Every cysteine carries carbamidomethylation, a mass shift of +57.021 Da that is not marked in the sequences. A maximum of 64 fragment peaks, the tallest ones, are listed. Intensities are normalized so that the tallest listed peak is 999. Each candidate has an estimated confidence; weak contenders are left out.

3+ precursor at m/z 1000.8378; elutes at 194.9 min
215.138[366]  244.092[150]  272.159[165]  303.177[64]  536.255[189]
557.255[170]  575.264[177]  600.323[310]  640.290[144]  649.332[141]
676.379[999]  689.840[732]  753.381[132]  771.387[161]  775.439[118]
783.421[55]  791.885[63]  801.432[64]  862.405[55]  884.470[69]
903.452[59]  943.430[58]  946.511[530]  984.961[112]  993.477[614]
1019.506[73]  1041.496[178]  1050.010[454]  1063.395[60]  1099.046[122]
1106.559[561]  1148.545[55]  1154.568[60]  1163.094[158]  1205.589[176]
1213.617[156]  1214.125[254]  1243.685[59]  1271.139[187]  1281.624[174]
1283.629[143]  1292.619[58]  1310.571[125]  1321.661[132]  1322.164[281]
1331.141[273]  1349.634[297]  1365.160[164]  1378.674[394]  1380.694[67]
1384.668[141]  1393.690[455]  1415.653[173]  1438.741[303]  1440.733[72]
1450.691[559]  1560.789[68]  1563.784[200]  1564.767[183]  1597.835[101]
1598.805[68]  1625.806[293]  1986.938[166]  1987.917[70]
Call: TLGSTDTILIGNNHITGSGSN(+0.98)GNVPYLQR [very high, 99%]
Elemental formula: C127H206N38O46
Monoisotopic mass: 2999.4948 Da
Protein: Lysine-specific demethylase 6A (KDM6A, O15550)
Protein positions: 584-612
Residues the ladder does not order: T1-L2, G11-H14, G19-N21, G22-N23, P25-L27, Q28-R29
Annotated peaks: 215.138 = b2 | 272.159 = b3 | 303.177 = y2 | 557.255 = b6-H2O | 575.264 = b6 | 676.379 = y5 | 771.387 = b8-H2O | 775.439 = y6 | 884.470 = b9-H2O | 946.511 = y8 | 984.961 = y19-NH3++ | 993.477 = y19++ | 1041.496 = y20-NH3++ | 1050.010 = y20++ | 1106.559 = y21++ | 1154.568 = b24-NH3++ | 1163.094 = y22++ | 1205.589 = y11 | 1213.617 = y23++ | 1214.125 = y23++ 13C | 1271.139 = y24++ | 1283.629 = b13-NH3 | 1292.619 = y12 | 1321.661 = y25++ | 1322.164 = y25++ 13C | 1349.634 = y13 | 1365.160 = y26++ | 1384.668 = y27-H2O++ | 1393.690 = y27++ | 1450.691 = y14 | 1563.784 = y15

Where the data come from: Sampled organism(s): Homo sapiens. Experimental condition: strain: K562; treatment: none (nuclear proteome); extract: nuclear extract, FASP digest; method: label-free, SAX fractionation; fraction: SAX pH 8. The protease used was trypsin. Spectra were acquired by HCD fragmentation.